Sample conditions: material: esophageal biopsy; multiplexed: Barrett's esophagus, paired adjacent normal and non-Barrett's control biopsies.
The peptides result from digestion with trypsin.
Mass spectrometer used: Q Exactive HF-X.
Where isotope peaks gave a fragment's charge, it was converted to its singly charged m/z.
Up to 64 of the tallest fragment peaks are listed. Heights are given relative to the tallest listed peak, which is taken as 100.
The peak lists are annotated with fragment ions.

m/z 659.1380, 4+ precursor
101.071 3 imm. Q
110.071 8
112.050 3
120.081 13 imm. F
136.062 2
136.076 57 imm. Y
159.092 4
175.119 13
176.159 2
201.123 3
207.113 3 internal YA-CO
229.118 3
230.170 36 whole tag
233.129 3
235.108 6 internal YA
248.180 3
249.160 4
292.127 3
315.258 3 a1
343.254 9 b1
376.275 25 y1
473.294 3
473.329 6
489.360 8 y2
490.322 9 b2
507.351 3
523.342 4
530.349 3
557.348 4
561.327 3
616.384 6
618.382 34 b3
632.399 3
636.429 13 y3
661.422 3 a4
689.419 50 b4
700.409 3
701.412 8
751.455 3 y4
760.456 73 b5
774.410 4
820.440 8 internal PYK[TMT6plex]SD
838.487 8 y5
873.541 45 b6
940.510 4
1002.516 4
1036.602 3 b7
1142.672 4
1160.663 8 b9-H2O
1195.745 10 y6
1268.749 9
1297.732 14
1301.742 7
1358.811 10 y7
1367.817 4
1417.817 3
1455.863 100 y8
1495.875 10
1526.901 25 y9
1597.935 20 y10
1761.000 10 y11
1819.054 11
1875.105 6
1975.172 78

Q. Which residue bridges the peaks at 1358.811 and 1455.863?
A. Subtraction gives 97.052, which matches the residue mass of proline (P) (97.053).

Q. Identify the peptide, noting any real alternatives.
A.
#1 [TMT6plex]-IFQAALYAAPYK[TMT6plex]SDFLK[TMT6plex] [very high]